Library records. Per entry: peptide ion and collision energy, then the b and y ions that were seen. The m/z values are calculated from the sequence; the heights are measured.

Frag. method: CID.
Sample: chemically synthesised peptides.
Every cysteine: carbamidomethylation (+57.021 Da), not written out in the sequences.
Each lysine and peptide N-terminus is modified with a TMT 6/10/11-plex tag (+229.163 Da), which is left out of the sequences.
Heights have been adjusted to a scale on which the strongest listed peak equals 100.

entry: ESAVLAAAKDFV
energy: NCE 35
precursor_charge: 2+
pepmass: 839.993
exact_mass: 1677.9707
productMz: [359.213, 440.260, 446.245, 517.282, 616.350, 617.374, 650.405, 660.890, 707.919, 729.434, 737.440, 781.453, 800.472, 808.477, 871.509, 879.514, 942.546, 950.551, 1063.635, 1162.703, 1233.740, 1320.772]
intensity: [6, 1, 8, 20, 30, 3, 18, 1, 100, 26, 12, 28, 20, 21, 12, 21, 7, 28, 26, 11, 5, 12]
annotation: ["b1", "y6++", "b2", "b3", "b4", "y10++", "b9++", "y11++", "b10++", "b5", "y4", "b11++", "b6", "y5", "b7", "y6", "b8", "y7", "y8", "y9", "y10", "y11"]

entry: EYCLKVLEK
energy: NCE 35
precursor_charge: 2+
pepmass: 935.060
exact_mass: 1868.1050
productMz: [359.213, 376.276, 505.318, 522.276, 537.868, 576.828, 594.410, 618.402, 626.362, 674.425, 682.307, 682.904, 717.471, 747.426, 755.957, 795.391, 1074.729, 1152.649, 1187.813, 1251.717, 1347.843, 1364.801, 1493.844, 1510.907]
intensity: [17, 62, 27, 9, 9, 24, 3, 37, 20, 22, 37, 19, 42, 32, 100, 10, 32, 53, 18, 38, 22, 28, 43, 25]
annotation: ["b1", "y1", "y2", "b2", "y5++", "b5++", "y6++", "y3", "b6++", "y7++", "b3", "b7++", "y4", "b8++", "y8++", "b4", "y5", "b5", "y6", "b6", "y7", "b7", "b8", "y8"]

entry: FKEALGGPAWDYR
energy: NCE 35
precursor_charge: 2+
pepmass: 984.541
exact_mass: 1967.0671
productMz: [338.182, 377.239, 432.704, 453.209, 553.275, 581.355, 629.882, 639.289, 665.400, 710.326, 734.497, 758.440, 796.425, 807.378, 815.953, 863.539, 864.400, 897.485, 921.421, 934.576, 1034.505, 1047.660, 1104.682, 1105.542, 1161.703, 1234.585, 1258.756, 1329.793, 1515.872, 1591.843, 1630.899, 1793.963]
intensity: [60, 4, 3, 2, 3, 7, 3, 4, 16, 3, 11, 4, 11, 9, 32, 41, 24, 17, 25, 27, 8, 25, 22, 34, 12, 9, 1, 7, 6, 8, 100, 8]
annotation: ["y2", "b1", "y7++", "y3", "y10++", "b7++", "b8++", "y4", "b9++", "y5", "b2", "b10++", "y12++", "y6", "b11++", "b3", "y7", "b12++", "y8", "b4", "y9", "b5", "b6", "y10", "b7", "y11", "b8", "b9", "b10", "y12", "b11", "b12"]

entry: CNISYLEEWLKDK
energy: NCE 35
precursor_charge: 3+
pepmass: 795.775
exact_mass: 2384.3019
productMz: [376.276, 390.201, 424.784, 481.326, 491.303, 504.244, 574.366, 617.328, 638.887, 703.408, 704.360, 759.950, 841.482, 848.561, 867.423, 884.998, 941.540, 948.010, 961.645, 980.507, 998.561, 1005.524, 1109.550, 1147.724, 1238.592, 1276.767, 1405.809, 1424.672, 1537.756]
intensity: [34, 5, 4, 5, 8, 7, 18, 9, 17, 4, 10, 8, 7, 13, 10, 20, 6, 20, 9, 8, 14, 100, 11, 5, 15, 2, 2, 2, 1]
annotation: ["y1", "b1", "y3++", "y4++", "y2", "b2", "y5++", "b3", "y6++", "y7++", "b4", "y8++", "y9++", "y3", "b5", "y10++", "y11++", "b11++", "y4", "b6", "y12++", "b12++", "b7", "y5", "b8", "y6", "y7", "b9", "b10"]

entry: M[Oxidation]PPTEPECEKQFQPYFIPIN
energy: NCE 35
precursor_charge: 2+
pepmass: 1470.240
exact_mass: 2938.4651
productMz: [801.401, 863.466, 1039.010, 1087.537, 1169.068, 1242.603, 1282.141, 1299.145, 1316.570, 1347.671, 1404.213, 1673.828, 1801.886, 1948.955]
intensity: [4, 2, 11, 1, 6, 23, 11, 100, 3, 3, 16, 1, 2, 3]
annotation: ["b5", "y7", "b13++", "b14++", "b15++", "b16++", "y19++", "b17++", "b9", "b18++", "b19++", "b10", "b11", "b12"]

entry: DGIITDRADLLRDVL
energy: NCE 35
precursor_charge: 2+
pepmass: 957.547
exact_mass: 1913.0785
productMz: [345.197, 402.219, 515.303, 535.819, 536.303, 593.333, 615.382, 628.387, 700.399, 706.901, 728.466, 729.434, 785.452, 842.465, 843.493, 844.461, 891.999, 914.531, 1000.562, 1070.632, 1071.600, 1186.627, 1569.896]
intensity: [3, 1, 3, 3, 3, 1, 3, 3, 1, 1, 41, 23, 100, 36, 14, 29, 15, 4, 1, 14, 10, 23, 1]
annotation: ["b1", "b2", "b3", "y9++", "b8++", "y10++", "y5", "b4", "y12++", "b11++", "y6", "b5", "y14++", "b13++", "y7", "b6", "b14++", "y8", "b7", "y9", "b8", "b9", "y14"]

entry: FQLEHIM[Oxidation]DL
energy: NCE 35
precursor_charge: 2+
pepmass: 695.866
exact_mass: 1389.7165
productMz: [247.129, 377.239, 394.164, 442.745, 499.287, 505.297, 507.248, 572.805, 618.381, 630.318, 644.307, 747.424, 773.350, 884.483, 886.434, 997.567, 1014.492, 1144.602]
intensity: [1, 5, 17, 88, 52, 7, 12, 62, 12, 100, 16, 50, 3, 57, 3, 44, 2, 3]
annotation: ["y2", "b1", "y3", "b5++", "b6++", "b2", "y4", "b7++", "b3", "b8++", "y5", "b4", "y6", "b5", "y7", "b6", "y8", "b7"]

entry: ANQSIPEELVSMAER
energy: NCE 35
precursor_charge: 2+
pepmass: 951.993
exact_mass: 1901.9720
productMz: [301.207, 375.199, 415.250, 506.239, 543.309, 593.271, 630.341, 637.326, 692.340, 743.425, 744.872, 801.893, 805.424, 840.478, 934.466, 969.520, 1063.509, 1098.563, 1160.562, 1211.647, 1273.646, 1310.715, 1360.678, 1397.747, 1488.736, 1528.788, 1599.825, 1602.779, 1728.868]
intensity: [4, 1, 6, 2, 15, 6, 40, 2, 6, 54, 13, 2, 20, 2, 18, 6, 3, 10, 100, 7, 11, 8, 14, 2, 3, 1, 1, 7, 6]
annotation: ["b1", "y3", "b2", "y4", "b3", "y5", "b4", "y11++", "y6", "b5", "y13++", "y14++", "y7", "b6", "y8", "b7", "y9", "b8", "y10", "b9", "y11", "b10", "y12", "b11", "y13", "b12", "b13", "y14", "b14"]

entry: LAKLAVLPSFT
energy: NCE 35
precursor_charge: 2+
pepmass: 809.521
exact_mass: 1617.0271
productMz: [267.134, 343.254, 414.291, 451.219, 478.339, 527.873, 564.303, 584.415, 632.941, 638.397, 663.371, 676.458, 734.408, 749.992, 771.549, 884.633, 955.670, 1054.739, 1167.823, 1204.750, 1275.787]
intensity: [3, 3, 2, 18, 29, 67, 13, 100, 5, 18, 2, 26, 13, 37, 5, 4, 10, 27, 61, 1, 2]
annotation: ["y2", "b1", "b2", "y4", "b5++", "b6++", "y5", "b7++", "b8++", "y10++", "y6", "b9++", "y7", "b10++", "b3", "b4", "b5", "b6", "b7", "y9", "y10"]

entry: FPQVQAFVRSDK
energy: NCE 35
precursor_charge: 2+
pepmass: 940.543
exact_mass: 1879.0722
productMz: [376.276, 377.239, 474.291, 491.303, 578.335, 602.350, 639.872, 651.880, 701.418, 703.901, 734.436, 752.428, 829.477, 833.504, 900.514, 980.573, 1047.583, 1051.610, 1146.651, 1179.668, 1278.737, 1302.752, 1389.784, 1406.795, 1503.848, 1504.811]
intensity: [25, 21, 1, 2, 3, 5, 1, 2, 5, 1, 5, 100, 5, 4, 5, 3, 4, 6, 4, 8, 4, 3, 2, 2, 60, 75]
annotation: ["y1", "b1", "b2", "y2", "y3", "b3", "y9++", "b9++", "b4", "y10++", "y4", "y11++", "b5", "y5", "b6", "y6", "b7", "y7", "b8", "y8", "y9", "b9", "b10", "y10", "y11", "b11"]